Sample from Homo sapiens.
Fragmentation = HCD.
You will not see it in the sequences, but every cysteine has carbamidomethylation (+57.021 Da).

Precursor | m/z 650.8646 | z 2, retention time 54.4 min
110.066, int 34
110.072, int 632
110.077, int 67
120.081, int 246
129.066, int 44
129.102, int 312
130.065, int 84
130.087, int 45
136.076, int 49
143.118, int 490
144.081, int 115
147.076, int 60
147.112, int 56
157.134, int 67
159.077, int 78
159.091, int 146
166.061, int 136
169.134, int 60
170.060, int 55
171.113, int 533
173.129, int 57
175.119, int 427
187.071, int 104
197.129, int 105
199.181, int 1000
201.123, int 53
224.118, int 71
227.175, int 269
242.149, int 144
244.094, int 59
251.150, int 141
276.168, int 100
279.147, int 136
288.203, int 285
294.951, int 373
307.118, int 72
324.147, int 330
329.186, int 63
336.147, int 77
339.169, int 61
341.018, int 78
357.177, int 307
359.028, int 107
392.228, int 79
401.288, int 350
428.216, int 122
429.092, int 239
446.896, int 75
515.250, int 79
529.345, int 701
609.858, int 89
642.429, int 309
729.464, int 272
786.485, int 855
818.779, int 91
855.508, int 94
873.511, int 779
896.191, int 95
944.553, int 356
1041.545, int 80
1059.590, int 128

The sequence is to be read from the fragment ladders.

Given a precursor m/z of 650.8646 and a charge of 2+, the neutral mass equals 1299.715 Da.

From a start of water plus a proton (19.018), the y ions read from the C-terminal end:
y1 175.119: +156.101 = R
y2 288.203: +113.084 = L/I
y3 401.288: +113.085 = L/I
y4 529.345: +128.057 = Q
y5 642.429: +113.084 = L/I
y6 729.464: +87.035 = S
y7 786.485: +57.021 = G
y8 873.511: +87.026 = S
y9 944.553: +71.042 = A
y10 1059.590: +115.037 = D
Final y -> MH+: 241.13 = a gap, perhaps L/I + Q

The b-ion series, read from the N-terminus, with a start of 1.007 (one proton):
b2 171.113: +170.106 = a gap, perhaps A + V, or G + L/I
b3 242.149: +71.036 = A
b4 357.177: +115.028 = D
b5 428.216: +71.039 = A
b6 515.250: +87.034 = S

From these steps alone: (170.106 Da)ADASGSLQLLR. Each L may be isoleucine.

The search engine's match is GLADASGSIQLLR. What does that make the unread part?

170.106: GL, 170.106 by calculation
The peptide's calculated mass is 1299.715 Da.

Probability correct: 0.99
Peak identities:
- a2, 143.12
- int AS, 159.08
- b2, 171.11
- int SI-CO, 173.13
- y1, 175.12
- int AD, 187.07
- int LL-CO, 199.18
- int SI, 201.12
- int LL, 227.18
- b3, 242.15
- y2, 288.20
- b4-H2O, 339.17
- b4, 357.18
- y3, 401.29
- b5, 428.22
- b6, 515.25
- y4, 529.35
- y5, 642.43
- y6, 729.46
- y7, 786.49
- y8-H2O, 855.51
- y8, 873.51
- y9, 944.55
- y10, 1059.59